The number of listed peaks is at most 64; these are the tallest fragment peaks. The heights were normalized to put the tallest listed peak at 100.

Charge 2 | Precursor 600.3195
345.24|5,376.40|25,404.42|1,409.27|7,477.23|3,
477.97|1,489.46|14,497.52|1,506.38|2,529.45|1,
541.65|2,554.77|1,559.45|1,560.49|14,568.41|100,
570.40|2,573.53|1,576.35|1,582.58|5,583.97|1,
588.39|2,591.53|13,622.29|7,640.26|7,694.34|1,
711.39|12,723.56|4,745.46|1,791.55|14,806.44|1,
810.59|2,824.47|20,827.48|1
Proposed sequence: [+229.1629]-TVVFDSM[+15.9949]R
Assignment confidence: tentative, 45%
Alternatives: [+229.1629]-QM[+15.9949]AFMLGR via the M+1 peak - speculative, 5%; something else - tentative, 50%
The evidence is split between these peptides.
Neutral mass: 1198.624 Da
What each peak is, taking the likeliest candidate: [(409.27, "y3"), (791.55, "b5"), (506.38, "y4-H2O"), (591.53, "precursor-H2O(2+)")]

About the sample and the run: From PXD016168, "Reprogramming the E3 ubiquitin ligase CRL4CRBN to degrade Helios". Organism of origin: Homo sapiens. The sample: run type: fraction series; strain: Jurkat; material: cells; health: T-cell acute lymphoblastic leukemia cell line; time: 4 hours; tmt channels: vehicle (DMSO) x3, ALV1 1 µM, ALV2 1 µM; fraction: 21. Digestion protease: trypsin. Setup: Orbitrap Fusion Lumos, CID. Low-resolution MS/MS; allow 0.5 m/z on fragment masses.